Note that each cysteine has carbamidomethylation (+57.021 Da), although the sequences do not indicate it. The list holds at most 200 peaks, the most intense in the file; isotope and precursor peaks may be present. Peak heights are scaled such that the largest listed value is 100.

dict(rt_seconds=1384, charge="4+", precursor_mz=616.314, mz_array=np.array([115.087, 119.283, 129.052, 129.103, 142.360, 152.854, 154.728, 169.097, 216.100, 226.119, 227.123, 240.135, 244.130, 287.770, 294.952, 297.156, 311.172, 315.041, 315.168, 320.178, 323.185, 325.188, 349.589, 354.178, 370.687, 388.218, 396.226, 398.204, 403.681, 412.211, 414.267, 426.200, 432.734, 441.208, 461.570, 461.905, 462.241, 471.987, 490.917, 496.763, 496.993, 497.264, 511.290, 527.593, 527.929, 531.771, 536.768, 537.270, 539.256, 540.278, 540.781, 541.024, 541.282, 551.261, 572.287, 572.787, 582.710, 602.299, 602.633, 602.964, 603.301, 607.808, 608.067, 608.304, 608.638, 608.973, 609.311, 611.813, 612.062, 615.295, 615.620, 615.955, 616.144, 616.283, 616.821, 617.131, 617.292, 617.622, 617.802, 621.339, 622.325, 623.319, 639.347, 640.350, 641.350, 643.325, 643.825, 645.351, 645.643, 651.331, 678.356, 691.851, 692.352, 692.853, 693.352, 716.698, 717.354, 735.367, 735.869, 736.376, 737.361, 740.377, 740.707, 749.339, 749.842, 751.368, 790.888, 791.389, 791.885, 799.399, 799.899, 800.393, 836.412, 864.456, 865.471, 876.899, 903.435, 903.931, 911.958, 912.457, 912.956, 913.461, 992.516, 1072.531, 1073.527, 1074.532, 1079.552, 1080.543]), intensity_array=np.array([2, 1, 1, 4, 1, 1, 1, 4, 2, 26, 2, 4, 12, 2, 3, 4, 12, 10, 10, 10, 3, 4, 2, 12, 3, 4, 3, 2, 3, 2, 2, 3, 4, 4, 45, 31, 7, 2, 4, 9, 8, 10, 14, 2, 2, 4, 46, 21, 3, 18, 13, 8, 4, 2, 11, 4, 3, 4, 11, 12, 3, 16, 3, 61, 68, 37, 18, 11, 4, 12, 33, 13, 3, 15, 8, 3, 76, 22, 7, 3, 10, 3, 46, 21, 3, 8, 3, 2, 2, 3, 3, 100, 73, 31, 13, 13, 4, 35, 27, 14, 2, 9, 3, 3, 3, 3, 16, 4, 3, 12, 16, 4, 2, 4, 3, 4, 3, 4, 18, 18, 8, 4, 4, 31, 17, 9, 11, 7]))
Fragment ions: 129.103 (y1-H2O), 169.097 (int AP), 216.100 (int QS), 226.119 (b2-H2O), 227.123 (b2-H2O isotope), 240.135 (int PAA), 244.130 (b2), 297.156 (b3-H2O), 311.172 (b6-H2O(2+)), 315.168 (b3), 320.178 (b6(2+)), 323.185 (y6(2+)), 325.188 (int PVQ), 354.178 (int QPQ), 388.218 (y4), 396.226 (int APVQ), 432.734 (b8(2+)), 441.208 (int PQQS), 461.570 (y15(3+)), 461.905 (y15(3+) isotope), 462.241 (y15(3+) 2nd isotope), 496.763 (b9(2+)), 497.264 (b9(2+) isotope), 511.290 (b5), 531.771 (b10-NH3(2+)), 536.768 (y11(2+)), 537.270 (y11(2+) isotope), 540.278 (b10(2+)), 540.781 (b10(2+) isotope), 541.282 (b10(2+) 2nd isotope), 572.287 (y12(2+)), 572.787 (y12(2+) isotope), 607.808 (y13(2+)), 608.304 (y19(3+)), 608.638 (y19(3+) isotope), 608.973 (y19(3+) 2nd isotope), 609.311 (y19(3+) 3rd isotope), 611.813 (prec-NH3(4+)), 612.062 (prec-NH3(4+) isotope), 621.339 (b6-H2O), 622.325 (b6-NH3), 639.347 (b6), 640.350 (b6 isotope), 641.350 (b6 2nd isotope), 643.325 (y14(2+)), 643.825 (y14(2+) isotope), 645.351 (y6), 651.331 (b13-NH3(2+)), 678.356 (int PVQPQQ), 691.851 (y15(2+)), 692.352 (y15(2+) isotope), 692.853 (y15(2+) 2nd isotope), 693.352 (y15(2+) 3rd isotope), 735.367 (y16(2+)), 735.869 (y16(2+) isotope), 736.376 (y16(2+) 2nd isotope), 790.888 (y17-NH3(2+)), 791.389 (y17-NH3(2+) isotope), 791.885 (y17-NH3(2+) 2nd isotope), 799.399 (y17(2+)), 799.899 (y17(2+) isotope), 800.393 (y17(2+) 2nd isotope), 864.456 (b8), 903.435 (y19-NH3(2+)), 903.931 (y19-NH3(2+) isotope), 911.958 (y19(2+)), 912.457 (y19(2+) isotope), 912.956 (y19(2+) 2nd isotope), 913.461 (y19(2+) 3rd isotope), 992.516 (b9), 1072.531 (y11), 1073.527 (y11 isotope), 1074.532 (y11 2nd isotope), 1079.552 (b10)
Candidates:
1. DKAPVQPQQSPAAAPGGTDEKPSGK as its M+1 isotope - 90%
Mods: none
Molecular formula: C104H169N31O38
Calculated monoisotopic mass: 2460.2245 Da
Bond coverage: 13 of 24
Protein match: 26S proteasome non-ATPase regulatory subunit 2 (PSMD2, Q13200)
Stretches of unproven order: D1-K2, P4-V5, P7-Q8, P15-D19, E20-K21, P22-K25

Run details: Source organism: Homo sapiens. Proteins were cut into peptides with trypsin. Fragmentation was carried out by HCD.